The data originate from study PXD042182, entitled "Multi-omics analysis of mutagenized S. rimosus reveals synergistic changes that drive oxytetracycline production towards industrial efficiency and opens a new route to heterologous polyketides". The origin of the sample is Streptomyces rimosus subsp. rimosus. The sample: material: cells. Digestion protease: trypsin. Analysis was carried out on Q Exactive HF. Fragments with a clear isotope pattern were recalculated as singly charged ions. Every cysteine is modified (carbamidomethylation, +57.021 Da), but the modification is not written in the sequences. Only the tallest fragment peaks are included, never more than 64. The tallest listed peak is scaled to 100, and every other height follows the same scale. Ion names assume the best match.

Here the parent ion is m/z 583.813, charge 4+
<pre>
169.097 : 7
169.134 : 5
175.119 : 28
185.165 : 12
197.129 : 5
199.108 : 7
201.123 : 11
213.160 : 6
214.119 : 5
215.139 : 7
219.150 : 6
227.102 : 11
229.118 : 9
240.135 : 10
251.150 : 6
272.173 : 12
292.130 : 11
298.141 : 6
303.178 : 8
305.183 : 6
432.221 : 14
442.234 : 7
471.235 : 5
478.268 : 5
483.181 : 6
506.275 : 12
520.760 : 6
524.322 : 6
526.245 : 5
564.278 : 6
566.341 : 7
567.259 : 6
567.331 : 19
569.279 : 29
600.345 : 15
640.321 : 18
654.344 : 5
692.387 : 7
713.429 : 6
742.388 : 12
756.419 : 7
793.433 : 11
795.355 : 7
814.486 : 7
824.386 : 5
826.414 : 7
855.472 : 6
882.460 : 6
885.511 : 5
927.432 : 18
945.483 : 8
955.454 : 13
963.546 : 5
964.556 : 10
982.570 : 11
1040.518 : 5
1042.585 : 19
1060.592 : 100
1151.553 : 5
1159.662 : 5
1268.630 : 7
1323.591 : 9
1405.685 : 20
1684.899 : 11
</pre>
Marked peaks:
y10	1060.592
y10-H2O	1042.585
internal PGLTH	506.275
b3	292.130
y16	1684.899
y7	793.433
y6	692.387
internal PEA	298.141
y3	305.183
y9	963.546
y11	1159.662
Putative IDs:
1) SGFVEKPEAVEVPGLTHLHTGK (prob. 90%)
Mods: none
Chemical formula: C105H166N28O32
Theoretical neutral mass: 2331.2223 Da
Intensity explained: 28%
Backbone bonds with an ion: 8 of 21
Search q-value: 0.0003
From protein: Phosphoribosylaminoimidazole-succinocarboxamide synthase (purC, A0ABY3Z2Z7)
Protein's organism: Streptomyces rimosus